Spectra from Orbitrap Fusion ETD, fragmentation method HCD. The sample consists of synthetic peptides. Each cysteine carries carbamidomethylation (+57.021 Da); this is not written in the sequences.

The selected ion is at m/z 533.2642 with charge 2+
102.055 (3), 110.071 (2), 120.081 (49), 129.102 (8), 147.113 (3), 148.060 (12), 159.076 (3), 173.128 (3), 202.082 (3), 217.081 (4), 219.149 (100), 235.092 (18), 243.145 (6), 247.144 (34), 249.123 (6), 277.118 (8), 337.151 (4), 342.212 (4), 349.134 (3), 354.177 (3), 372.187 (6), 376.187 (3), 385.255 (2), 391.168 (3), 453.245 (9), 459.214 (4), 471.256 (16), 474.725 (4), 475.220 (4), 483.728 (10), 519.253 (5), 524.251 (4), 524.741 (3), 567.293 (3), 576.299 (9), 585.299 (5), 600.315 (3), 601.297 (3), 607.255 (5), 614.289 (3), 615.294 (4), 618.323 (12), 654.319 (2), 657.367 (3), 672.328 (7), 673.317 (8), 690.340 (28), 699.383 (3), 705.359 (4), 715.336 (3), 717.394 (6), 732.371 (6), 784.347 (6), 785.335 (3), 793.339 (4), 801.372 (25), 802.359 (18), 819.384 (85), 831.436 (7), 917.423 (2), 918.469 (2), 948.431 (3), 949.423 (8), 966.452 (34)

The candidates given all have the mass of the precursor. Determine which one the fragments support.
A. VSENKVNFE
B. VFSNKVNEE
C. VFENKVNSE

Candidate C: VFENKVNSE. Matched b and y ions: 5 for A, 9 for B and 14 for C.

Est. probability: 99%
Fragment assignments: immonium E = 102.055, immonium F = 120.081, y1 = 148.060, internal NS = 202.082, y2-H2O = 217.081, a2 = 219.149, y2 = 235.092, internal NK = 243.145, b2 = 247.144, internal FE-CO = 249.123, internal FE = 277.118, internal NKV = 342.212, y3 = 349.134, internal ENK-H2O = 354.177, internal ENK = 372.187, b3 = 376.187, internal ENKV = 471.256, y8-H2O++ = 474.725, y8-NH3++ = 475.220, y8++ = 483.728, internal FENK = 519.253, y5 = 576.299, b5-H2O = 600.315, b5-NH3 = 601.297, b5 = 618.323, y6-H2O = 672.328, y6-NH3 = 673.317, y6 = 690.340, b6-H2O = 699.383, b6 = 717.394, y7-H2O = 801.372, y7-NH3 = 802.359, y7 = 819.384, b7 = 831.436, b8 = 918.469, y8-NH3 = 949.423, y8 = 966.452